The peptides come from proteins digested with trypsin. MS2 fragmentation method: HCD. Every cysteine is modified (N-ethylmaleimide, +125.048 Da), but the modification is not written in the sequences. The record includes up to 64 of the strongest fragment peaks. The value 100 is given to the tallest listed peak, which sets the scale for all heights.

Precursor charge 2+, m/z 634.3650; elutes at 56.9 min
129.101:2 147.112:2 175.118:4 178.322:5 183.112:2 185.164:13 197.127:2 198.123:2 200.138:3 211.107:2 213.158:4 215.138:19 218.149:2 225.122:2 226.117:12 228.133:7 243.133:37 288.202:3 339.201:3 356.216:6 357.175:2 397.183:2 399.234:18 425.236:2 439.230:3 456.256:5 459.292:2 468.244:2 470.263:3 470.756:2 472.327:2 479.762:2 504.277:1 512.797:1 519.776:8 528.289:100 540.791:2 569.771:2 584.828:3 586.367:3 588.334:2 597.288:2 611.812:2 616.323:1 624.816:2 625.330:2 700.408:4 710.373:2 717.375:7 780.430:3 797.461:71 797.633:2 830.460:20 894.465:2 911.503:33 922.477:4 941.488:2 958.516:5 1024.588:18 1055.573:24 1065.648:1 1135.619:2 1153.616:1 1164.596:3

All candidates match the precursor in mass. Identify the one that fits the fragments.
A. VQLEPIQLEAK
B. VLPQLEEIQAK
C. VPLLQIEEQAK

B
The matched b and y ions number 6 for A, 12 for B and 7 for C.

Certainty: 99%
Peaks accounted for:
- y1-H2O, 129.101
- y1, 147.112
- a2, 185.164
- y2-H2O, 200.138
- b2, 213.158
- y2, 218.149
- internal LPQ, 339.201
- y4, 459.292
- internal PQLE, 468.244
- y8-H2O++, 470.756
- y8++, 479.762
- y9-NH3++, 519.776
- y9++, 528.289
- y10++, 584.828
- y5, 588.334
- internal PQLEE, 597.288
- internal PQLEEI, 710.373
- y6, 717.375
- y7, 830.460
- y8-NH3, 941.488
- y8, 958.516
- y9, 1055.573